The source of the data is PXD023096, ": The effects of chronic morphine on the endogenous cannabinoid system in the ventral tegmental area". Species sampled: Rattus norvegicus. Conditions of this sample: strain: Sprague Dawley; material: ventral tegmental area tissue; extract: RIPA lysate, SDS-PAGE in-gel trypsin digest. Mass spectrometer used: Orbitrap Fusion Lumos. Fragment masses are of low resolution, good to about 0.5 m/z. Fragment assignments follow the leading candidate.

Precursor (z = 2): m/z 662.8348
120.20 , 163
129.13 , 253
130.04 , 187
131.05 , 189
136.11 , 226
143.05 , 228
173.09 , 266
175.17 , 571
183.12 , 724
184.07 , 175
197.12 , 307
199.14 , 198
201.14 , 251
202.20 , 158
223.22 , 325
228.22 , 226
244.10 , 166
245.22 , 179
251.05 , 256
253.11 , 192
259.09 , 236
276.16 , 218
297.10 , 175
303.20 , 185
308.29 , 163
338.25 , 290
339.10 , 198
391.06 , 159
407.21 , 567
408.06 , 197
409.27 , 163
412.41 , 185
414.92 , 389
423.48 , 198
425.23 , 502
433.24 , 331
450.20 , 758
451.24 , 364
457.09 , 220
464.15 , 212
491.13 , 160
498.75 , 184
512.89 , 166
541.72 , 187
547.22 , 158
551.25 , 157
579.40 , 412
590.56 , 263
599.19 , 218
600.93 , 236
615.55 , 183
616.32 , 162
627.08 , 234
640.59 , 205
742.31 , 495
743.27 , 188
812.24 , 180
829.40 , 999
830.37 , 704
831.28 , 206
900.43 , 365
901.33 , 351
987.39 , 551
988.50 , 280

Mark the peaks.
175.17 [y1+]; 303.20 [y2+]; 450.20 [y3+]; 579.40 [y4+]; 742.31 [y5+]; 829.40 [y6+]; 900.43 [y7+]; 987.39 [y8+]; 338.25 [b3+]; 425.23 [b4+]; 433.24 [y3-NH3+]; 407.21 [b4-H2O+]; 197.12 [a2+]; 120.20 [F immonium]; 136.11 [Y immonium]; 408.06 [b4-H2O+ isotope]; 743.27 [y5+ isotope]; 988.50 [y8+ isotope]

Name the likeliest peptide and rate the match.
[Ammonia-loss]-QLLSASYEFQR (99%)

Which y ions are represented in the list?
y1, y2, y3, y4, y5, y6, y7 and y8.

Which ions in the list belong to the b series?
b3 and b4.